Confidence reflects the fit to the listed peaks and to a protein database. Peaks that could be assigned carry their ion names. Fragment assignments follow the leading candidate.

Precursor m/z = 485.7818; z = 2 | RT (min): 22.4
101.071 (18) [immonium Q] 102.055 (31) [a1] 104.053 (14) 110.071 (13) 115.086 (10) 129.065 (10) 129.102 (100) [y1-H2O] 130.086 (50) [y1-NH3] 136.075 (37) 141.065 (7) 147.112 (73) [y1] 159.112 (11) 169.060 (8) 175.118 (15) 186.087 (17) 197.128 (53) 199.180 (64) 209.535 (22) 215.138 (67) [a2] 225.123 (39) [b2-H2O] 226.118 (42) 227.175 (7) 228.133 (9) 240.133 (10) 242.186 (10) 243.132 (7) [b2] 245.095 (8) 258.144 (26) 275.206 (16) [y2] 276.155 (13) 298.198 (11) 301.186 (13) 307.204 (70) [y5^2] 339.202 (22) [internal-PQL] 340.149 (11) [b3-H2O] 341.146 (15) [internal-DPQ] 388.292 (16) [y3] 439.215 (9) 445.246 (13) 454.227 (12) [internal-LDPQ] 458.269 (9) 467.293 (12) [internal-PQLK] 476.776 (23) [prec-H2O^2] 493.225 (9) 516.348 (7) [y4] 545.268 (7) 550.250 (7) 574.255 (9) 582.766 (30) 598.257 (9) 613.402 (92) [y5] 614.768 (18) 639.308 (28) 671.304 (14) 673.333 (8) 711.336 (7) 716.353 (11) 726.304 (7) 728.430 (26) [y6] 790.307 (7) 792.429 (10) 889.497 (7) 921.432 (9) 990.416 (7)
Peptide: ELDPQLKK (high, 99%)
Modified residues: none
Molecular formula: C43H75N11O14
Calculated monoisotopic mass: 969.5495 Da
Precursor mass error: -0.5 ppm
Intensity explained: 52%
Bond coverage: 6 of 7
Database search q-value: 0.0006
Order not fixed by the main ion series: E1-L2

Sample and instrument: Digested with trypsin. Run on Q Exactive HF.